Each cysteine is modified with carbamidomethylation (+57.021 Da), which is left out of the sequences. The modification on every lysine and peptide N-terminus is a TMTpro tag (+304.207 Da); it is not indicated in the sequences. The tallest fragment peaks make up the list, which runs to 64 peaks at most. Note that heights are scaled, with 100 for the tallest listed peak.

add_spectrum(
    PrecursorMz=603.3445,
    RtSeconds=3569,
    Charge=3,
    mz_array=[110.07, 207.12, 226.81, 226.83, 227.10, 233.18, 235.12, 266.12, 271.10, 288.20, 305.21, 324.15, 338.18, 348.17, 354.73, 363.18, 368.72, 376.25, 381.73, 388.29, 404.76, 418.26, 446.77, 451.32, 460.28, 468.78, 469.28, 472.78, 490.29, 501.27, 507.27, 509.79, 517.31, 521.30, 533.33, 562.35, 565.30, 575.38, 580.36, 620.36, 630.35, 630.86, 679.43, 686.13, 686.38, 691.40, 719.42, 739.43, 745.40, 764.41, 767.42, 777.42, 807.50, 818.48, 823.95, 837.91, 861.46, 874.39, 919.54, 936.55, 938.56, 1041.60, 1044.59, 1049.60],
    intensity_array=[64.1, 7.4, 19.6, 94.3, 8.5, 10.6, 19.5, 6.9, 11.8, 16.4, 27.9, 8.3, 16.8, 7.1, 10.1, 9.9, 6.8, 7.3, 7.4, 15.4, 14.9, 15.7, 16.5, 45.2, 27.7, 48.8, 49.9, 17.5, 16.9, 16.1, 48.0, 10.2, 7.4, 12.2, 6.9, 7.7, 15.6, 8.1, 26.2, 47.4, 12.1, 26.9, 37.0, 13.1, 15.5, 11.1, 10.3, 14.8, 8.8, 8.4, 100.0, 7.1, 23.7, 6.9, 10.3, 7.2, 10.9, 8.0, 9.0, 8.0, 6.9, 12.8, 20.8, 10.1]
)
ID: SDLFPHQVEK
Probability: 0.99
PTMs: only the fixed ones
Mass error: -0.5 ppm
Intensity explained: 43%
Cleavages seen: 8 of 9
Source protein: SM-20-related protein (Bd2541, Q6MK70)
Protein positions: 183-192
Organism: Bdellovibrio bacteriovorus
Order not shown by the fragments: S1-D2
Annotation: {"b4": 767.42, "imm H": 110.07, "b2": 507.27, "b3": 620.36, "y1": 451.32, "y3": 679.43, "tag ion": 305.21, "y2": 580.36, "y4": 807.50, "y5(2+)": 472.78, "b6(2+)": 501.27, "b7(2+)": 565.30, "a4": 739.43, "y6": 1041.60, "y6(2+)": 521.30, "int. PHQ": 363.18, "y2-H2O": 562.35}

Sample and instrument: Sample species: Bdellovibrio bacteriovorus HD100. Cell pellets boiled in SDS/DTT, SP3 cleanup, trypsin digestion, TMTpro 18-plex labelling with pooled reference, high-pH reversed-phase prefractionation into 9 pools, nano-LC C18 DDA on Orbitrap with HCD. Conditions of this sample: strain: HD100 and K-12 MG1655; material: cell pellet; genotype: wild type; medium: Ca/HEPES buffer. Proteolysis was carried out with trypsin. Acquisition was done on Orbitrap Fusion Lumos.